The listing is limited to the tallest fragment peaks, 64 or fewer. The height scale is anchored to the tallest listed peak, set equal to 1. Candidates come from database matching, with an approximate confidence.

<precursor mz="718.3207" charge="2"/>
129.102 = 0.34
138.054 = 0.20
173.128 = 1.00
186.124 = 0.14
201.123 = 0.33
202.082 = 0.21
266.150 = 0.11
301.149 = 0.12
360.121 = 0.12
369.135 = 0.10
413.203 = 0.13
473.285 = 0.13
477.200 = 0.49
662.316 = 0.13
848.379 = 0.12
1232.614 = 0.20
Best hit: TVNSGEADGKPM[Oxidation]DV (fairly high)
PTMs: oxidation on M12; Formula: C57H94N16O25S; Calculated mass: 1434.6297 Da; Explained intensity: 72%
Labelled peaks:
477.20: y4
662.32: y6
848.38: y8
201.12: b2
413.20: y4-64
173.13: a2
186.12: internal GK
202.08: internal NS
301.15: internal VNS
360.12: internal PM[Oxidation]D

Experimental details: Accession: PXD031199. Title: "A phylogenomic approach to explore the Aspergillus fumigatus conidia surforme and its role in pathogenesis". Sample details: material: conidial surface peptides (trypsin shaving); medium: potato dextrose agar. Proteolysis: trypsin. Analysis was carried out on Q Exactive HF.